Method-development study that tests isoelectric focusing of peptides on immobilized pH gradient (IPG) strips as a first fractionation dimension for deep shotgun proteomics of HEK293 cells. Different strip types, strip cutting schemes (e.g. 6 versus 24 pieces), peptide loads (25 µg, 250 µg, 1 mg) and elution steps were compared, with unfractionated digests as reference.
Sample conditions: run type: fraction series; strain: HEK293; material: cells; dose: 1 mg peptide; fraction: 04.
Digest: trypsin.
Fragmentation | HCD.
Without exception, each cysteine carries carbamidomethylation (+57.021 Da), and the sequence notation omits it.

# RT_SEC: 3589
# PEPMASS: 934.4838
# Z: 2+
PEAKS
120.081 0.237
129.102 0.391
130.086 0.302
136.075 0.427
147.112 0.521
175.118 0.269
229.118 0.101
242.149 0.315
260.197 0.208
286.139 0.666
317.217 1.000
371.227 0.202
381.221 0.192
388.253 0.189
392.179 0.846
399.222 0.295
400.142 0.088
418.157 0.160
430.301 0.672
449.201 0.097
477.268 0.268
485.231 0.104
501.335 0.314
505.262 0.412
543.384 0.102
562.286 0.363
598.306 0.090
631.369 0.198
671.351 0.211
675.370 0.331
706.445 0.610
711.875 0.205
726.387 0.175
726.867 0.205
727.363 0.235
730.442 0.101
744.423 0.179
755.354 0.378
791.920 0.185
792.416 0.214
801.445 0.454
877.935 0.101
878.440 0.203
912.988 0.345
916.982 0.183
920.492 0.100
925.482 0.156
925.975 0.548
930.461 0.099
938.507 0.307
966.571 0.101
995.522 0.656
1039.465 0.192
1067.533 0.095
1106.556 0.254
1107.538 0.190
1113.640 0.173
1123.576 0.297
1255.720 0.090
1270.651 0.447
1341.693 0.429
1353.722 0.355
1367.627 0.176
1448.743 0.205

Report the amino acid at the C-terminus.
Lysine, i.e. K.

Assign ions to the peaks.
[(147.112, "y1 +K"), (260.197, "y2 +L"), (317.217, "y3 +G"), (388.253, "y4 +A"), (501.335, "y5 +L"), (744.423, "y8 +AGN(+0.98)"), (801.445, "y9 +G"), (938.507, "y10 +H"), (995.522, "y11 +G"), (1123.576, "y12 +Q"), (562.286, "y12^2+"), (1270.651, "y13 +F"), (1341.693, "y14 +A"), (671.351, "y14^2+"), (791.920, "y16^2+ +LQ"), (877.935, "y18^2+ +GD"), (286.139, "b3 +IGD"), (399.222, "b4 +L"), (930.461, "b9"), (1067.533, "b10 +H"), (1367.627, "b14"), (129.102, "y1-H2O"), (130.086, "y1-NH3"), (371.227, "y4-NH3"), (726.867, "y15-NH3^2+"), (727.363, "b7-H2O"), (925.482, "prec-H2O^2+"), (925.975, "prec-NH3^2+"), (229.118, "int. DL"), (242.149, "int. LQ"), (120.081, "Imm-F"), (792.416, "y16^2+ isotope"), (878.440, "y18^2+ isotope")]

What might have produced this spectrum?
  IGDLQAFQGHGAGN(+0.98)LAGLK (99%)

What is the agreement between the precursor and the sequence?
By calculation the m/z is 934.4867, which means an error of -3.1 ppm.

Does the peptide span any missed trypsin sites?
Zero missed sites.

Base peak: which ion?
m/z 317.217 corresponds to y3, i.e. the last 3 residues (GLK), charge 1+.